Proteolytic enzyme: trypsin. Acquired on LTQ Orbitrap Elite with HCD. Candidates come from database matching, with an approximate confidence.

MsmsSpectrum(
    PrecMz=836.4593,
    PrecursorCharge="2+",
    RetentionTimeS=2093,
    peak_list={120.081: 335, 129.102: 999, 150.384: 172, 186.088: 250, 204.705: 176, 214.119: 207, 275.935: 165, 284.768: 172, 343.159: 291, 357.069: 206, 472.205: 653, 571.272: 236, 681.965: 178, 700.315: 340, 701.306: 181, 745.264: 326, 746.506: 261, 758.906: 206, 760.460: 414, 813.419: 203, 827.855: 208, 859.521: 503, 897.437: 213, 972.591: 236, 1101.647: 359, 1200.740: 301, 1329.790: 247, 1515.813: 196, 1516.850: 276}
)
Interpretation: [+57.0215]-VGEEVEIVGIKDTVK
Posterior probability: 90%
Modifications: carbamidomethylation on the N-terminus; Elemental formula: C73H126N18O26; Monoisotopic mass: 1670.9091 Da; Backbone bonds with an ion: 8 of 14
What each peak is: 129.102 a1, 214.119 b2, 343.159 b3, 472.205 b4, 571.272 b5, 700.315 b6, 760.460 y7, 859.521 y8, 972.591 y9, 1101.647 y10, 1200.740 y11, 1515.813 y14